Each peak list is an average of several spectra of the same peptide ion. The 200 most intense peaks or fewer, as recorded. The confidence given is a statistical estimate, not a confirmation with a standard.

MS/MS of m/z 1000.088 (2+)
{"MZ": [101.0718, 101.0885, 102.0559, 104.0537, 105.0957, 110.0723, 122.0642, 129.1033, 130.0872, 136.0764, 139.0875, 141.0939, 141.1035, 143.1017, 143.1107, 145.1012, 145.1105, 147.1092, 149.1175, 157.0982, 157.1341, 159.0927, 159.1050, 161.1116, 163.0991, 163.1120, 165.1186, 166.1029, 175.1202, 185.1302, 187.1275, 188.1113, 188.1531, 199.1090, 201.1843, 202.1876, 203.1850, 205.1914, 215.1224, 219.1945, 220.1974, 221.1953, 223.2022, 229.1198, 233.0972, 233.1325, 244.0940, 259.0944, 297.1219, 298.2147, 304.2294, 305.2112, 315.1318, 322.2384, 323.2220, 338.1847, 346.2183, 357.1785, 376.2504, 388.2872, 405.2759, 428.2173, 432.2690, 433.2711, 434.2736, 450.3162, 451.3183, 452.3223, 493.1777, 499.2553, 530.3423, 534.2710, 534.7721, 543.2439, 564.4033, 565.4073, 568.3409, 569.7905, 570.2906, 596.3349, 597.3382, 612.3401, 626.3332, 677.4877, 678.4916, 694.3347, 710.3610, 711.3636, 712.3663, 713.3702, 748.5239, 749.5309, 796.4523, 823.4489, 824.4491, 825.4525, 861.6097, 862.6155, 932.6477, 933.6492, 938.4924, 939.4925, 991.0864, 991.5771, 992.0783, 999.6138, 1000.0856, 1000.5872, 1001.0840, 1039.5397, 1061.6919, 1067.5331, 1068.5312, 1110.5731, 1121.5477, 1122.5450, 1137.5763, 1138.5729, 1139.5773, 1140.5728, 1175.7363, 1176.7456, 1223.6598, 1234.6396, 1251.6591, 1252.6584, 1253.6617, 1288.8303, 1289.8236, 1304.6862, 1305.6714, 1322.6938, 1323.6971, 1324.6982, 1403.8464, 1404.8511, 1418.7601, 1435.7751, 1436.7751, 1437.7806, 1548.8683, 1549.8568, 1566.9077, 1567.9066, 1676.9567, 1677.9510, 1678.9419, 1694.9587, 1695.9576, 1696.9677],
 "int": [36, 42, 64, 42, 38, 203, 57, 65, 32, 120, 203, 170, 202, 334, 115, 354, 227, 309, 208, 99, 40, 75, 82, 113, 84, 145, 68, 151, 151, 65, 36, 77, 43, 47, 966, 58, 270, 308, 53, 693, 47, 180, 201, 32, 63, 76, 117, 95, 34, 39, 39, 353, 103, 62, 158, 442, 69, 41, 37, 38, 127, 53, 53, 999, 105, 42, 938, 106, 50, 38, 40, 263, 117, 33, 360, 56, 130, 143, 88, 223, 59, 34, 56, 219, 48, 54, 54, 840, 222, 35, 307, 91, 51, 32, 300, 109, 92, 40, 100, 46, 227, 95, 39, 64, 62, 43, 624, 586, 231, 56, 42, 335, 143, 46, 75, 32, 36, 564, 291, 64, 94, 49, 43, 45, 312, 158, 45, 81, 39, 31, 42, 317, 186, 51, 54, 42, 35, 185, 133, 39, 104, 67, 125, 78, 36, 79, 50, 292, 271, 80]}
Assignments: Q immonium 101.07 | E immonium 102.06 | Y immonium 136.08 | int(AI-CO) 157.13 | int(AI) 185.13 | int(DI) 229.12 | int(NE) 244.09 | int(NEA-H2O) 297.12 | int(IAL) 298.21 | tag ion 305.21 | int(NEA) 315.13 | int(INE) 357.18 | a1 405.28 | int(INEA) 428.22 | b1 433.27 | b1 iso1 434.27 | y1 451.32 | y1 iso1 452.32 | y2 564.40 | y2 iso1 565.41 | a2 568.34 | b2 596.33 | b2 iso1 597.34 | y3 677.49 | y3 iso1 678.49 | b3-NH3 694.33 | b3 711.36 | b3 iso1 712.37 | b3 iso2 713.37 | y4 748.52 | y4 iso1 749.53 | a4 796.45 | b4 824.45 | b4 iso1 825.45 | y5 861.61 | y5 iso1 862.62 | y6 932.65 | y6 iso1 933.65 | b5 938.49 | b5 iso1 939.49 | prec-H2O^2 991.09 | prec-NH3^2 991.58 | prec-NH3^2 iso1 992.08 | prec^2 1000.09 | prec^2 iso1 1000.59 | prec^2 iso2 1001.08 | a6 1039.54 | y7 1061.69 | b6 1067.53 | b6 iso1 1068.53 | a7 1110.57 | b7-NH3 1121.55 | b7-NH3 iso1 1122.55 | b7 1138.57 | b7 iso1 1139.58 | b7 iso2 1140.57 | y8 1175.74 | y8 iso1 1176.75 | a8 1223.66 | b8-NH3 1234.64 | b8 1251.66 | b8 iso1 1252.66 | b8 iso2 1253.66 | b9-H2O 1304.69 | b9-NH3 1305.67 | b9 1322.69 | b9 iso1 1323.70 | b9 iso2 1324.70 | y10 1403.85 | y10 iso1 1404.85 | b10-NH3 1418.76 | b10 1435.78 | b10 iso1 1436.78 | b10 iso2 1437.78 | b11 1548.87 | b11 iso1 1549.86 | y11 1566.91 | y11 iso1 1567.91
Top candidate: (itraq8)-QYDINEAIALLK(itraq8)
Certainty: very high, 99%
Elemental formula: C77[13C]14H151N21[15N]2O26; Share of listed intensity explained: 57%; From protein: Large ribosomal subunit protein uL1 (rplA, P0A7L0); Organism: Escherichia coli; Stretches of unproven order: none

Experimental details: The sample originates from Escherichia coli. MS/MS fragmentation: HCD.